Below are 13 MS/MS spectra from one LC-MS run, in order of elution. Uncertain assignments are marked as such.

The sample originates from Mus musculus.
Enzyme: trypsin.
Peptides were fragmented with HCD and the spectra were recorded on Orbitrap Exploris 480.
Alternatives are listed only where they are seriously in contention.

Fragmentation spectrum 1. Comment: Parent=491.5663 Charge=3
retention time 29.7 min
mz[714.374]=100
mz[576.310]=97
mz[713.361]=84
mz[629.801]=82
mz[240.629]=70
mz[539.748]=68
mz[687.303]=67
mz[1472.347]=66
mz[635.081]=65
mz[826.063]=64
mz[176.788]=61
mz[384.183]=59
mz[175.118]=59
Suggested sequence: VDYTSGHHSISNR
Match confidence: high, 90%
Not ruled out: none
Explained intensity: 49% | Bonds covered: 5 of 12 | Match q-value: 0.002 | Source protein: Arylsulfatase K (Arsk, Q9D2L1) | Species: Mus musculus
Peak annotations: y1 175.118, y10-NH3^2+ 539.748, y5 576.310, y11^2+ 629.801, y12^2+ 687.303, y6 713.361

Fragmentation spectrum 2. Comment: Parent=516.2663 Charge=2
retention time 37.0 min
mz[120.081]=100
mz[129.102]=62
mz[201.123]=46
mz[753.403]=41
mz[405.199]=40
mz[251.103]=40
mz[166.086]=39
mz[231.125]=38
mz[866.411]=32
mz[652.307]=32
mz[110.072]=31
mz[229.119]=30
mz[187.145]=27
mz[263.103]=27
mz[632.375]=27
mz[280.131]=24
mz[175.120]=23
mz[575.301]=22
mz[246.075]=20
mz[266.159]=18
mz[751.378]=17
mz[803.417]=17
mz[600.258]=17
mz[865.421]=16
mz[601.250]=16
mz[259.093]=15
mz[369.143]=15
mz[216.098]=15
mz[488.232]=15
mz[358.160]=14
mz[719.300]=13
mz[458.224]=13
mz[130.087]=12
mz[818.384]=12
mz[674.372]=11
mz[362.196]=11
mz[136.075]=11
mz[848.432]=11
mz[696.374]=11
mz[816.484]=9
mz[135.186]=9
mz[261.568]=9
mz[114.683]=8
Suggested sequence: VEEVEDAIK
Match confidence: high, 90%
Not ruled out: none
Explained intensity: 22% | Bonds covered: 3 of 8 | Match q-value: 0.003 | Source protein: LIM domain kinase 2 (Limk2, O54785) | Species: Mus musculus
Peak annotations: y1-H2O 129.102, y1-NH3 130.087, a2 201.123, b2 229.119, b3 358.160, y8-NH3^2+ 458.224, y5 575.301, y6 674.372, y7 803.417

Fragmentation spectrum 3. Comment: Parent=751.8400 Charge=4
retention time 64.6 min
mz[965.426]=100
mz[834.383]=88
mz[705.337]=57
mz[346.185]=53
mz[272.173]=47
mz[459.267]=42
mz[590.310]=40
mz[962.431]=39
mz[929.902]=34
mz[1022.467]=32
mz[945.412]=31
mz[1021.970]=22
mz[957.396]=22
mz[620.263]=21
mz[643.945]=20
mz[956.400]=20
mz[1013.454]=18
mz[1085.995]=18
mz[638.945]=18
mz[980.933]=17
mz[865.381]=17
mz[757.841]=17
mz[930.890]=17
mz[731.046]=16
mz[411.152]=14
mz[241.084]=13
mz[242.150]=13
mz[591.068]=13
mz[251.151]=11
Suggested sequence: KLTDTSKDDENHEESEALQEDMLGNR
Match confidence: high, 90%
Not ruled out: none
Explained intensity: 77% | Bonds covered: 9 of 25 | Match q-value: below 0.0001 | Source protein: Cell division cycle and apoptosis regulator protein 1 (Ccar1, Q8CH18) | Species: Mus musculus
Peak annotations: int. LQ 242.150, y3 346.185, y4 459.267, y5 590.310, b16^3+ 620.263, b17^3+ 643.945, y6 705.337, y7 834.383, b15^2+ 865.381, b16^2+ 929.902, y8-NH3 945.412, b17-H2O^2+ 956.400, y8 962.431, b17^2+ 965.426, b18-NH3^2+ 1013.454, b18^2+ 1021.970, b18^2+ 13C 1022.467, b19^2+ 1085.995

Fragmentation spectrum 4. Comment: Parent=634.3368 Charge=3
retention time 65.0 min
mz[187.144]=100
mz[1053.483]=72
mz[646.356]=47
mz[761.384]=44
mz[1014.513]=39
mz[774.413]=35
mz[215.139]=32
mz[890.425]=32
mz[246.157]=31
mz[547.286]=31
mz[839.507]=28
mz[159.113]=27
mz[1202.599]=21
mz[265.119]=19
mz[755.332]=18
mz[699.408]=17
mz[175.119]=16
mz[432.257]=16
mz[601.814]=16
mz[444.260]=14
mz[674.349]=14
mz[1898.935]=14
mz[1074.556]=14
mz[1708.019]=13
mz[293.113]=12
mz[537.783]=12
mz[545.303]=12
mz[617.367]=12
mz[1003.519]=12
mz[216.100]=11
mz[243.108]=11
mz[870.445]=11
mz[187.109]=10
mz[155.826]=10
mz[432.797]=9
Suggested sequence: KESQLLEADLQVDKER
Match confidence: high, 90%
Not ruled out: none
Explained intensity: 29% | Bonds covered: 7 of 15 | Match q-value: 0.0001 | Source protein: Oligophrenin-1 (Ophn1, Q99J31) | Species: Mus musculus
Peak annotations: y1 175.119, y3 432.257, y4 547.286, y10^2+ 601.814, y5 646.356, b6 699.408, y6 774.413, b9 1014.513, y10 1202.599
Probable second peptide in the scan: TLYESELADAR, charge 2, m/z 634.31; its peaks: b2 215.139, y2 246.157, y5 545.303, y6 674.349, y7 761.384, y8 890.425, y9 1053.483

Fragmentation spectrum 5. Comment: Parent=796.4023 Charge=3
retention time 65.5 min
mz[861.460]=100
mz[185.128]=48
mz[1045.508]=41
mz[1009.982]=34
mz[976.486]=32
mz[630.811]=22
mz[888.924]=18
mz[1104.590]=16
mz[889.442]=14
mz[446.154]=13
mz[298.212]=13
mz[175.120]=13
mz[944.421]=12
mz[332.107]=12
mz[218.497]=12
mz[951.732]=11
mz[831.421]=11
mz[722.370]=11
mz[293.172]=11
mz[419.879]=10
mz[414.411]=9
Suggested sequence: ALLANQDSDQVQKDPQYQGLR
Match confidence: high, 90%
Not ruled out: none
Explained intensity: 73% | Bonds covered: 9 of 20 | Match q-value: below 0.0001 | Source protein: Serine--tRNA ligase, mitochondrial (Sars2, Q9JJL8) | Species: Mus musculus
Peak annotations: y1 175.120, b2 185.128, b3 298.212, int. QDSD 446.154, y14^2+ 831.421, y7 861.460, y15^2+ 888.924, y8 976.486, y17^2+ 1009.982, y18^2+ 1045.508, y9 1104.590

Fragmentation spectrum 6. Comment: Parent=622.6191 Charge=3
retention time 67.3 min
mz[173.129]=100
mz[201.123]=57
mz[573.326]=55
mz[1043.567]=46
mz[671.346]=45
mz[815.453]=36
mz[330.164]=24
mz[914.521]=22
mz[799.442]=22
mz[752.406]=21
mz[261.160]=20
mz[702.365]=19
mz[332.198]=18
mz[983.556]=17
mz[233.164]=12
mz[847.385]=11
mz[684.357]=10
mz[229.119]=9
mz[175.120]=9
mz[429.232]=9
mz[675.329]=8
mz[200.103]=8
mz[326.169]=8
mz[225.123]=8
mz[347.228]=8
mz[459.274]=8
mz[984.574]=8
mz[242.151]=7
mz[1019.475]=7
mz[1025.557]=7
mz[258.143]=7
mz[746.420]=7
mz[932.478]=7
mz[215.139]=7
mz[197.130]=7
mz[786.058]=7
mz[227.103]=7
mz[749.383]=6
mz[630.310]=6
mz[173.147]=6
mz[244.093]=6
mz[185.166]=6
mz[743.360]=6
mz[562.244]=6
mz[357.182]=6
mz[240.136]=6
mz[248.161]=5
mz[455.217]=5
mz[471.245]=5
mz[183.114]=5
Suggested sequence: EITENLM[Oxidation]ATGDLDQDGK
Match confidence: high, 90%
Not ruled out: none
Explained intensity: 8% | Bonds covered: 4 of 16 | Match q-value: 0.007 | Source protein: Plastin-2 (Lcp1, Q61233) | Species: Mus musculus
Peak annotations: a2 215.139, b2-H2O 225.123, b3-H2O 326.169, b4-H2O 455.217, y5 562.244, y6 675.329, b7 847.385, b9 1019.475
Probable second peptide in the scan: TVEVLEPEVTK, charge 2, m/z 622.34; its peaks: b2 201.123, y2 248.161, b3 330.164, y3 347.228, b4 429.232, y5 573.326, y6 702.365, y7 815.453, y8 914.521, y9 1043.567

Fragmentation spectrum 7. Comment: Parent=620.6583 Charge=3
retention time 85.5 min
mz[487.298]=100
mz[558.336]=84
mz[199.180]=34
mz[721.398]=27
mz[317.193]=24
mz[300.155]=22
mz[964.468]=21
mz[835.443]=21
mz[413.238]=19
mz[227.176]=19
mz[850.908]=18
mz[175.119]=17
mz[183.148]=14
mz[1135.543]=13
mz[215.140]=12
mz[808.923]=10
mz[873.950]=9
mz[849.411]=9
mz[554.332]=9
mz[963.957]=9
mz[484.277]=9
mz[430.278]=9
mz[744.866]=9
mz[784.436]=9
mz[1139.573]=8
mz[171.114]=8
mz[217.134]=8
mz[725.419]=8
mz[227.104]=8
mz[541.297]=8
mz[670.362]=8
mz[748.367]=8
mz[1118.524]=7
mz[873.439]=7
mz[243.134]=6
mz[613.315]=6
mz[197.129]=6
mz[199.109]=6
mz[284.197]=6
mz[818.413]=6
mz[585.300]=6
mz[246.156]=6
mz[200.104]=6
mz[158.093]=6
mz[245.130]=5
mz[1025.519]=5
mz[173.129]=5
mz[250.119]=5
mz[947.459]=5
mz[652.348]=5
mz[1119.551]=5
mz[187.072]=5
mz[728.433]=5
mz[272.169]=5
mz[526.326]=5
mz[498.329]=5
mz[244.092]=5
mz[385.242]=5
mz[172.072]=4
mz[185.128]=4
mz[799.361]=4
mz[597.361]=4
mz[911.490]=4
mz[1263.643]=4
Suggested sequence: LLGEIAQGNENYAGIAAR
Match confidence: very high, 99%
Not ruled out: none
Explained intensity: 69% | Bonds covered: 15 of 17 | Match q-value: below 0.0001 | Source protein: Talin-1 (Tln1, P26039) | Species: Mus musculus
Peak annotations: y1-NH3 158.093, int. LG 171.114, int. GN 172.072, y1 175.119, int. IA 185.128, int. GE 187.072, a2 199.180, int. AQ 200.104, int. EI-CO 215.140, b2 227.176, int. EI 243.134, int. NE 244.092, y2 246.156, b3 284.197, int. LGE 300.155, y3 317.193, a4 385.242, b4 413.238, y4 430.278, y5 487.298, a5 498.329, b5 526.326, y6 558.336, b6 597.361, y7 721.398, b7 725.419, y8-NH3 818.413, y8 835.443, y17^2+ 873.950, y9-NH3 947.459, b10 1025.519, y11-NH3 1118.524, y11 1135.543, b11 1139.573

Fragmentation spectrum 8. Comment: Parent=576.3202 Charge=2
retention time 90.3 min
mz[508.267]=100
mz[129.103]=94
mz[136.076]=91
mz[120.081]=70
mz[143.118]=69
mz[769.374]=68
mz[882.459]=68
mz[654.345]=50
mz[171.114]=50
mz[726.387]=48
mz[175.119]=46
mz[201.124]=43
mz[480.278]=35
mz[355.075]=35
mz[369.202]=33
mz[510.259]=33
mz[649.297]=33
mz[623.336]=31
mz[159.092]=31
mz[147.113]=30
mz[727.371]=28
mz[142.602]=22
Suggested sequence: GLVLDWVHGR
Match confidence: very high, 99%
Not ruled out: none
Explained intensity: 41% | Bonds covered: 6 of 9 | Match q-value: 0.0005 | Source protein: WD repeat-containing protein 81 (Wdr81, Q5ND34) | Species: Mus musculus
Peak annotations: a2 143.118, imm W 159.092, b2 171.114, y1 175.119, y3 369.202, b5-H2O 480.278, y5 654.345, y6 769.374, y7 882.459

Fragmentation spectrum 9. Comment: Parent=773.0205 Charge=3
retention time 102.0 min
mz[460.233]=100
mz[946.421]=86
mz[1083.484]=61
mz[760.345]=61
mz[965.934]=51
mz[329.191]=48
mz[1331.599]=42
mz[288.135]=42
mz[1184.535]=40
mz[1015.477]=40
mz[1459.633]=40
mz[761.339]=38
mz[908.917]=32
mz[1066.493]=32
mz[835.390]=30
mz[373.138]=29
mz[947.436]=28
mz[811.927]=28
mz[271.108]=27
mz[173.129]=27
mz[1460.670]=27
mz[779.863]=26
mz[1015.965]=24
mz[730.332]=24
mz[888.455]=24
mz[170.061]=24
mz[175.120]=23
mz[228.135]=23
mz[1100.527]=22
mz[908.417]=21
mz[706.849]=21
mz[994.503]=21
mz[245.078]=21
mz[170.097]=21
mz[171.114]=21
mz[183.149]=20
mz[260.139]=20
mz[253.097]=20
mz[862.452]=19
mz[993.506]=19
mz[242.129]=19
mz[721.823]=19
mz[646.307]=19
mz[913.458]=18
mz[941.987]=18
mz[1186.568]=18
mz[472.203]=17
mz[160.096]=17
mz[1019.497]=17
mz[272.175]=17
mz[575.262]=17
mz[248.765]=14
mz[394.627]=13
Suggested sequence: WTVDEQVQFTHWNADMPGR
Match confidence: very high, 99%
Not ruled out: none
Explained intensity: 58% | Bonds covered: 15 of 18 | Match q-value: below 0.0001 | Source protein: Macrophage mannose receptor 1 (Mrc1, Q61830) | Species: Mus musculus
Peak annotations: y1 175.120, int. QV 228.135, int. DE 245.078, a2 260.139, b2 288.135, y3 329.191, int. DEQ 373.138, y4 460.233, int. VDEQ 472.203, y5 575.262, y6 646.307, y12-NH3^2+ 721.823, y12^2+ 730.332, y7 760.345, y13^2+ 779.863, y14-NH3^2+ 835.390, y15^2+ 908.417, y15^2+ 13C 908.917, y8 946.421, y16^2+ 965.934, y17^2+ 1015.477, y9 1083.484, y10 1184.535, y11 1331.599

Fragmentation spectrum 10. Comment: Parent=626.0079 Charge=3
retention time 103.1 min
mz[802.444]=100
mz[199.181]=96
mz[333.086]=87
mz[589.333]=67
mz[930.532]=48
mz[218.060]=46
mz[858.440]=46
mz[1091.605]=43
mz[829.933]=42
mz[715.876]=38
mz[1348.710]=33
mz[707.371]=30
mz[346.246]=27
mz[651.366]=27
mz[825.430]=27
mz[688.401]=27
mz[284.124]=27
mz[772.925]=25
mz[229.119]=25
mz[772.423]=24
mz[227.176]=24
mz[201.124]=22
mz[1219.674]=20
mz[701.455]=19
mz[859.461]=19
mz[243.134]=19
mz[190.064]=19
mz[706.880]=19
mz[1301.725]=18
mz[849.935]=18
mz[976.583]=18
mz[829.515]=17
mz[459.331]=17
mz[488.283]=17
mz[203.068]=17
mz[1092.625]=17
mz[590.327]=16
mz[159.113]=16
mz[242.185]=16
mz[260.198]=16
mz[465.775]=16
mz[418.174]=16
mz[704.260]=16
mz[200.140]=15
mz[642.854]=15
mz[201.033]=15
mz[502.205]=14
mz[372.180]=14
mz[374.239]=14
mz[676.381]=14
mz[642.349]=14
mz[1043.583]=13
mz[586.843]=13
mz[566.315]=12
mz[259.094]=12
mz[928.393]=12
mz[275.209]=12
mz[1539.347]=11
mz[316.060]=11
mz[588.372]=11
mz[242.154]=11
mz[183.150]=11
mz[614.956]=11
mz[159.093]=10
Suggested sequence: LLDSVEQDFQLEIAKK
Match confidence: very high, 99%
Not ruled out: none
Explained intensity: 26% | Bonds covered: 11 of 15 | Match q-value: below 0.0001 | Source protein: Twinfilin-2 (Twf2, Q9Z0P5) | Species: Mus musculus
Peak annotations: a2 199.181, b2 227.176, y2 275.209, y3 346.246, y4 459.331, y5 588.372, y6 701.455, y12-NH3^2+ 715.876, y14^2+ 825.430, y7 829.515, y8 976.583, y9 1091.605, y10 1219.674, y11 1348.710

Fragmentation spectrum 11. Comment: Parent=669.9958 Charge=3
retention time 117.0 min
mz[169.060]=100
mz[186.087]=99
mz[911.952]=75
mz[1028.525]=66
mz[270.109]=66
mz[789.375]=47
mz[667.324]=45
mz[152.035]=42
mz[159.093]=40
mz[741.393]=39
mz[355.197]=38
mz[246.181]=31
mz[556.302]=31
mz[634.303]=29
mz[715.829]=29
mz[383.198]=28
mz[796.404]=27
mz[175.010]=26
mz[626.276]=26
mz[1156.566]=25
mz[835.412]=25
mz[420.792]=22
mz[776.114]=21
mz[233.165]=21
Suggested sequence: GQPGDIFHQTWANYFVK
Match confidence: high, 90%
Not ruled out: none
Explained intensity: 65% | Bonds covered: 6 of 16 | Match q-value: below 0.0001 | Source protein: Lysosomal acid glucosylceramidase (Gba1, P17439) | Species: Mus musculus
Peak annotations: imm W 159.093, b2-NH3 169.060, b2 186.087, y2 246.181, int. PGD 270.109, y4 556.302, b11^2+ 634.303, int. PGDIFH 667.324, y6 741.393, y15^2+ 911.952, y8 1028.525, y9 1156.566

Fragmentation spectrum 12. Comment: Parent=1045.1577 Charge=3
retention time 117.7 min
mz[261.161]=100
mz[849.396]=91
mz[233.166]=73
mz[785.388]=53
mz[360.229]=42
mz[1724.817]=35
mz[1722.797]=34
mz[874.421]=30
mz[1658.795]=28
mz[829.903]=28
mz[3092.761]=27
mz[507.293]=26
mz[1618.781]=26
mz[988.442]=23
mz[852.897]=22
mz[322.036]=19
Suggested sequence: FLVFVANFDENDPKTFEGVDPQNTSM[Oxidation]R
Match confidence: low, 60%
Not ruled out: another sequence or form - low, 40%
Peak annotations: a2 233.166, b2 261.161, b3 360.229, b4 507.293, y7-CH4SO 785.388, y7 849.396, y15-H2O^2+ 852.897, b14-H2O 1618.781, y15 1722.797

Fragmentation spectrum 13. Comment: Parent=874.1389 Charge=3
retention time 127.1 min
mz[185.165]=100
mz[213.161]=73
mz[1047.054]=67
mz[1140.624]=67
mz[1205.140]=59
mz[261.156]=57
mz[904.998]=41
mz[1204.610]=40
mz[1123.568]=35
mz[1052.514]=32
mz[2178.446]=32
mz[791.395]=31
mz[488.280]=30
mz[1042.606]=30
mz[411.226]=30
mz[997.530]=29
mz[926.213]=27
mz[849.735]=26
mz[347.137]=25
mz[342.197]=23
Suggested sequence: VLESVVADLLNRFLGDYVENLNK
Match confidence: high, 90%
Not ruled out: none
Explained intensity: 56% | Bonds covered: 7 of 22 | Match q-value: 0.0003 | Source protein: Intermembrane lipid transfer protein VPS13C (Vps13c, Q8BX70) | Species: Mus musculus
Peak annotations: a2 185.165, b2 213.161, y2 261.156, b3 342.197, b4-H2O 411.226, y4 488.280, y13^2+ 791.395, y17^2+ 997.530, y18^2+ 1047.054, y21^2+ 1204.610